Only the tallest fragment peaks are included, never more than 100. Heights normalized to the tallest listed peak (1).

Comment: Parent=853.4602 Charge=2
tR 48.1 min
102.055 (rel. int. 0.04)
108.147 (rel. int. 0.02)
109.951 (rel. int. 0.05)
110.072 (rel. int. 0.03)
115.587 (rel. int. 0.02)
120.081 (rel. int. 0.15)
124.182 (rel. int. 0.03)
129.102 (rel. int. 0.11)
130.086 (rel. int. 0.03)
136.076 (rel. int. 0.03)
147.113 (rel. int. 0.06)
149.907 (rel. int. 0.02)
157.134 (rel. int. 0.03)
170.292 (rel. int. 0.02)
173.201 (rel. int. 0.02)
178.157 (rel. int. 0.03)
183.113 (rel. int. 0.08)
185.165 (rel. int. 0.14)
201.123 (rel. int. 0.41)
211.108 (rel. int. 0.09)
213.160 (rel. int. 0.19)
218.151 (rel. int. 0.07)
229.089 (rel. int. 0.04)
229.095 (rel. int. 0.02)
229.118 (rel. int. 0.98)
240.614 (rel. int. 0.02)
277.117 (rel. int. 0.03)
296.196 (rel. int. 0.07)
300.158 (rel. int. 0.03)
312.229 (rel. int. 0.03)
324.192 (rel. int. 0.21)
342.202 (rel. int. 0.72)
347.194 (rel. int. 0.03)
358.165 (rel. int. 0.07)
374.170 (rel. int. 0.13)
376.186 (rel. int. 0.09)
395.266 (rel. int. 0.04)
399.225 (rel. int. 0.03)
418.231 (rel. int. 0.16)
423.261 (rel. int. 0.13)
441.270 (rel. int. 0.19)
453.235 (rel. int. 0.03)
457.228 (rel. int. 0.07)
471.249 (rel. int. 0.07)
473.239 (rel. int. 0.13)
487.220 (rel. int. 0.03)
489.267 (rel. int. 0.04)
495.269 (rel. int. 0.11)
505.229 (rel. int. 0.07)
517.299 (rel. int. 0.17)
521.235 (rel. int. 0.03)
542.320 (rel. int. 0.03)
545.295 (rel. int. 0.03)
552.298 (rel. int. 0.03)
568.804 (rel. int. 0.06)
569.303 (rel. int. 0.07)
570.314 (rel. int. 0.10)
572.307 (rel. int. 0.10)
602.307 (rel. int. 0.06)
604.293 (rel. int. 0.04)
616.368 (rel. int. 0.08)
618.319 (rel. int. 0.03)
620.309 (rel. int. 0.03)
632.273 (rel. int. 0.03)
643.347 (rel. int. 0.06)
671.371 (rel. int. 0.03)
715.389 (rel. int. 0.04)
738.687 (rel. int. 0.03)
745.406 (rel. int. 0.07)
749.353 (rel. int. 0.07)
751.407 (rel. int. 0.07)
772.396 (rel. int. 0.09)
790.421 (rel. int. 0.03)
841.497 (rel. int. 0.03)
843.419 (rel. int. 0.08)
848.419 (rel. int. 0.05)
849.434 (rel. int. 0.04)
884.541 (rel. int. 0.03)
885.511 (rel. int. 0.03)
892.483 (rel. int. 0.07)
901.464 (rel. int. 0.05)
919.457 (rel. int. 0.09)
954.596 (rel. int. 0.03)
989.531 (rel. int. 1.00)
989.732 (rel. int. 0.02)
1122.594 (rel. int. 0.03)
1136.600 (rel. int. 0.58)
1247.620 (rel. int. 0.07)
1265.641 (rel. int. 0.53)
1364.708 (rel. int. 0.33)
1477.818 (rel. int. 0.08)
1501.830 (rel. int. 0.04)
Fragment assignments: [(147.113, "y1"), (218.151, "y2"), (347.194, "y3"), (418.231, "y4"), (517.299, "y5"), (616.368, "y6"), (745.406, "y7"), (892.483, "y8"), (989.531, "y9"), (495.269, "y9^2+"), (1136.600, "y10"), (568.804, "y10^2+"), (1265.641, "y11"), (1364.708, "y12"), (229.118, "b2"), (342.202, "b3"), (441.270, "b4"), (570.314, "b5"), (129.102, "y1-H2O"), (130.086, "y1-NH3"), (1247.620, "y11-H2O"), (211.108, "b2-H2O"), (324.192, "b3-H2O"), (423.261, "b4-H2O"), (552.298, "b5-H2O"), (102.055, "a1"), (201.123, "a2"), (542.320, "a5"), (185.165, "internal VI-CO"), (213.160, "internal VI"), (277.117, "internal EF"), (300.158, "internal VAE"), (312.229, "internal VIV"), (374.170, "internal EFP"), (376.186, "internal VEF"), (399.225, "internal EVVA"), (473.239, "internal VEFP"), (572.307, "internal PFEVV"), (643.347, "internal PFEVVA"), (120.081, "imm F"), (569.303, "y10^2+ isotope")]
Best match: EVIVEFPFEVVAEAK
Confidence in the match: very strong
Modifications: none | Theoretical neutral mass: 1704.8974 Da | Mass error: +4.9 ppm | Cleavages seen: 13 of 14 | Protein: Large ribosomal subunit protein bL9 (rplI, F0RHN5) | Residues: 136-150 | Organism: Cellulophaga lytica | Order taken from the database: E1-V2

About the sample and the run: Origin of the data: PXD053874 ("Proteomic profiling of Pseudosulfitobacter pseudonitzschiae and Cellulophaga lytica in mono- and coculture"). Organisms in this study: Cellulophaga lytica and Pseudosulfitobacter pseudonitzschiae. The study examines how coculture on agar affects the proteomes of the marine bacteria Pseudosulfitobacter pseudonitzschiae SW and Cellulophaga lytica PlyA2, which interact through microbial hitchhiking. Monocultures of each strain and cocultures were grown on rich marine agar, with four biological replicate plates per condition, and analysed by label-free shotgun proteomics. The sample: material: cells from agar colonies; medium: RMAR agar (1.2% agar). Protein digestion was performed with trypsin. The mass spectrometer used was Orbitrap Exploris 480, with HCD as the fragmentation method.